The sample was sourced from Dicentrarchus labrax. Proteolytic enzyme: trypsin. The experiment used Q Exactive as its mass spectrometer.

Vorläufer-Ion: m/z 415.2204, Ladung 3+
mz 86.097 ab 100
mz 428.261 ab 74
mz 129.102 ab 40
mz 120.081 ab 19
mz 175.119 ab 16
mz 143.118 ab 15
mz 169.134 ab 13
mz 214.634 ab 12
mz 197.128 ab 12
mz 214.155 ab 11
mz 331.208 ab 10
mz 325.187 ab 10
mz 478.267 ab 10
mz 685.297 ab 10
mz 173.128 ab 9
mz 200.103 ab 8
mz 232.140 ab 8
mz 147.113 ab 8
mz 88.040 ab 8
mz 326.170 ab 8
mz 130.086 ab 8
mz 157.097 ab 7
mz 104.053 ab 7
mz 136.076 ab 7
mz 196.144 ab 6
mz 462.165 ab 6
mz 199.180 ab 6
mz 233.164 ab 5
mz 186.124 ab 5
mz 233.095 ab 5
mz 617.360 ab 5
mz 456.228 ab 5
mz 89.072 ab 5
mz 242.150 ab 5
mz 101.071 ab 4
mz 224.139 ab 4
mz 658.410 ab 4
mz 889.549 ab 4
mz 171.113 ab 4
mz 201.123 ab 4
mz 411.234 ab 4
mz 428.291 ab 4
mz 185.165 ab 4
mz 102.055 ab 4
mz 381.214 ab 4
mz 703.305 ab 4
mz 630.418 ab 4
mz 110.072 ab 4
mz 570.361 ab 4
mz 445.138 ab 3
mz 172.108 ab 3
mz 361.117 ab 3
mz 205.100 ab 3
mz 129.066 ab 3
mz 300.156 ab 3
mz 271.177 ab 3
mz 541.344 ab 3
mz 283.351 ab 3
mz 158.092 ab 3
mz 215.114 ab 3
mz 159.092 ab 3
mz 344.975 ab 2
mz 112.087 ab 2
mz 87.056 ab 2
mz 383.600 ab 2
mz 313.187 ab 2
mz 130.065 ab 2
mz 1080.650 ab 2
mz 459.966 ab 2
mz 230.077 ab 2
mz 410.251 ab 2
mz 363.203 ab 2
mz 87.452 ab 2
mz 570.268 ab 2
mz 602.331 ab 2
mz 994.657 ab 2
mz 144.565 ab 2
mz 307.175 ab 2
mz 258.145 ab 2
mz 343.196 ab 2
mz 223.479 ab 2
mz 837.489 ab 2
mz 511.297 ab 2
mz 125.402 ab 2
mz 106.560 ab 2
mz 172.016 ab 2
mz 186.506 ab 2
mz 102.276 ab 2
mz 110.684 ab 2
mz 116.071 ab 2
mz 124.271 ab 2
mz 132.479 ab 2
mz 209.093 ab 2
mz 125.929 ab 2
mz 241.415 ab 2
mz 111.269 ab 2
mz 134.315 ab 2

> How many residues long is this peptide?
11 residues long.

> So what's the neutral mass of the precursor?
1242.639 Da, which is the difference m/z − 1.00728 multiplied by 3.

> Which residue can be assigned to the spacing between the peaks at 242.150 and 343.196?
The residue mass of threonine (T) is 101.048, which matches the gap of 101.046.

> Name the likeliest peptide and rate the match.
* QITMNDLPVGR (99%)

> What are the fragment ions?
86.097 is L/I immonium, 428.261 is y4, 129.102 is int. VG-CO, 175.119 is y1, 169.134 is int. PV-CO, 214.634 is y4 2+, 197.128 is int. PV, 214.155 is a2, 331.208 is y3, 325.187 is b3-H2O, 685.297 is b6-H2O, 232.140 is y2, 88.040 is D immonium, 326.170 is b3-NH3, 157.097 is int. VG, 104.053 is M immonium, 462.165 is int. TMND, 233.095 is int. TM, 456.228 is b4-H2O, 242.150 is b2, 101.071 is a1, 224.139 is b2-H2O, 411.234 is y4-NH3, 703.305 is b6, 361.117 is int. MND, 205.100 is int. TM-CO, 271.177 is y5 2+, 541.344 is y5, 158.092 is y1-NH3, 215.114 is y2-NH3, 112.087 is R-NH3 immonium, 87.056 is N immonium, 230.077 is int. ND, 410.251 is y4-H2O, 570.268 is b5-H2O, 343.196 is b3

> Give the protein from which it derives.
thioredoxin-dependent peroxiredoxin (prdx4, A0A8C4DX98), residues 208 to 218.

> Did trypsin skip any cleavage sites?
The peptide contains none.

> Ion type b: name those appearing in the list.
b2, b3 and b6.